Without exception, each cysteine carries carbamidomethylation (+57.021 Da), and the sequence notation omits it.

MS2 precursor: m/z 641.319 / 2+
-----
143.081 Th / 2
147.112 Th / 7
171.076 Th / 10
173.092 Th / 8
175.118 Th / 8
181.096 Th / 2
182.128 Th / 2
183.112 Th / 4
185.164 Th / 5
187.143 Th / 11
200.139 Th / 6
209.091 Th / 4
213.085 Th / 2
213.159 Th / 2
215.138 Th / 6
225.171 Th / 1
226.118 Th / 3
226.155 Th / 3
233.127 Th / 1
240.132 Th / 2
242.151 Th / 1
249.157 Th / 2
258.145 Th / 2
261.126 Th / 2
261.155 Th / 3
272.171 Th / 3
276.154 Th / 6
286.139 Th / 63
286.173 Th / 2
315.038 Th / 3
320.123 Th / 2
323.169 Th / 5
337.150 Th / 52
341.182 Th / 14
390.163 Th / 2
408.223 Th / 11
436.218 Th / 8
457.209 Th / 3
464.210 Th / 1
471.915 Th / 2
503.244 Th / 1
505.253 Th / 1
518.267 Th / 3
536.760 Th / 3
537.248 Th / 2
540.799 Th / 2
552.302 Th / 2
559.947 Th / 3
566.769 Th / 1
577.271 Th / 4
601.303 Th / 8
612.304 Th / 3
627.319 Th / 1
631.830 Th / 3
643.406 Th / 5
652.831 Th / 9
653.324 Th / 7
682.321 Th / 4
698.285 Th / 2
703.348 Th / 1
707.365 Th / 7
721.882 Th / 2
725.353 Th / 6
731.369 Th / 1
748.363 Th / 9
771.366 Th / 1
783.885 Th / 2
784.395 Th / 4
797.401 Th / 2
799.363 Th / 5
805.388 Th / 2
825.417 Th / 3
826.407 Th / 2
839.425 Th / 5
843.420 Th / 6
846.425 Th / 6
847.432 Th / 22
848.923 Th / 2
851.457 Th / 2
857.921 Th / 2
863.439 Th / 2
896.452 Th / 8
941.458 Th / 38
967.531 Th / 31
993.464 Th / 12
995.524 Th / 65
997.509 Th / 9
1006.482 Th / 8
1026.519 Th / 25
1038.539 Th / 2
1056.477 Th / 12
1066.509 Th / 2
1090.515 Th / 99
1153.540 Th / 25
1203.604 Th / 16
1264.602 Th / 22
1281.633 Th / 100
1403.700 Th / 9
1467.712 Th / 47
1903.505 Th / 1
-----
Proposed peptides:
1) KPDPYELYEK, probability 99%
Elemental formula: C60H88N12O19
Bonds covered: 8 of 9
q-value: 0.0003
Source protein: Membrane-associated guanylate kinase, WW and PDZ domain-containing protein 2 (MAGI2, Q86UL8)
Organism: Homo sapiens
Precursor neutral mass: 1280.623 Da
Order not shown by the fragments: P4-Y5
What each peak is: prec = 1281.63, y7 = 941.46, y9 = 1153.54, b3 = 341.18, y8 = 1056.48, b8 = 1006.48, b5 = 601.30, y1 = 147.11, b7 = 843.42, y2 = 276.15, b3-H2O = 323.17, y9 2+ = 577.27, b2 = 226.16, b7-H2O = 825.42, y4 = 552.30, y2-H2O = 258.15

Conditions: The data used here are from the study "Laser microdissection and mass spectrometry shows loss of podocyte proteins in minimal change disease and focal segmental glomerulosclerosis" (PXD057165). Sample from Homo sapiens. Sample details: material: kidney glomeruli (laser-microdissected, FFPE biopsy); clinical group: control (time zero kidney transplant). The digesting enzyme was trypsin. For these measurements the instrument was Q Exactive.